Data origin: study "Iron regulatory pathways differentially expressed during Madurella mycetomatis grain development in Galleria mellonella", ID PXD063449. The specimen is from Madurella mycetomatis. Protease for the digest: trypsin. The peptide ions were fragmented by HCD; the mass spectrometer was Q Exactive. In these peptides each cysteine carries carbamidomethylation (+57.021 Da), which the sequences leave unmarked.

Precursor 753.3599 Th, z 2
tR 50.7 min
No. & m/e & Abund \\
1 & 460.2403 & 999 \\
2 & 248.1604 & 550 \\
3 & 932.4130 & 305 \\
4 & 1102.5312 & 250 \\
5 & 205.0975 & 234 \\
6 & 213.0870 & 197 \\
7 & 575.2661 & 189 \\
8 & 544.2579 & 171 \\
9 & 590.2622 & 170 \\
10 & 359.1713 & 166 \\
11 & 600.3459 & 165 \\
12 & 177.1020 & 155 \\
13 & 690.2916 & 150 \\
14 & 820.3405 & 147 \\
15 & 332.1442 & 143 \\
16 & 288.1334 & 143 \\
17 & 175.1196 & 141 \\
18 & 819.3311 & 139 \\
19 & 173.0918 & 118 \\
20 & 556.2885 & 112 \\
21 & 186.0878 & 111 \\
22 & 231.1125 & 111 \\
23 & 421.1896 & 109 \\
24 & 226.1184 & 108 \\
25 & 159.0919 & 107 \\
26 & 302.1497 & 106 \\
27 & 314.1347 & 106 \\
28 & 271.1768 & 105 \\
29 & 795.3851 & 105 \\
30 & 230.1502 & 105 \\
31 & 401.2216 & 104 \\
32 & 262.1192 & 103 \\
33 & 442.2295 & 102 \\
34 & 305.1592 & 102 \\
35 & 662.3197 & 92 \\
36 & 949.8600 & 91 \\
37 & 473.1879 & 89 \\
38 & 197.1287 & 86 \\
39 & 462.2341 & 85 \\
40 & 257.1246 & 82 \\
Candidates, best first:
* AGFGAGLLEDDPDTK [0.99]
Calculated mass: 1504.7046 Da
Matched intensity: 61%
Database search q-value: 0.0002
Measured neutral mass: 1504.705 Da
Stretches of unproven order: A1-A5, G6-L7, P12-D13, T14-K15
Peak assignments:
| m/z | ion |
|---|---|
| 177.1020 | internal GF-CO |
| 186.0878 | internal GAG |
| 205.0975 | internal GF |
| 213.0870 | internal DP |
| 230.1502 | y2-H2O |
| 248.1604 | y2 |
| 262.1192 | internal GFG |
| 314.1347 | internal PDT |
| 442.2295 | y4-H2O |
| 460.2403 | y4 |
| 473.1879 | internal LEDD |
| 556.2885 | b7-H2O |
| 575.2661 | y5 |
| 690.2916 | y6 |
| 819.3311 | y7 |
| 820.3405 | y7 isotope |
| 932.4130 | y8 |
| 1102.5312 | y10 |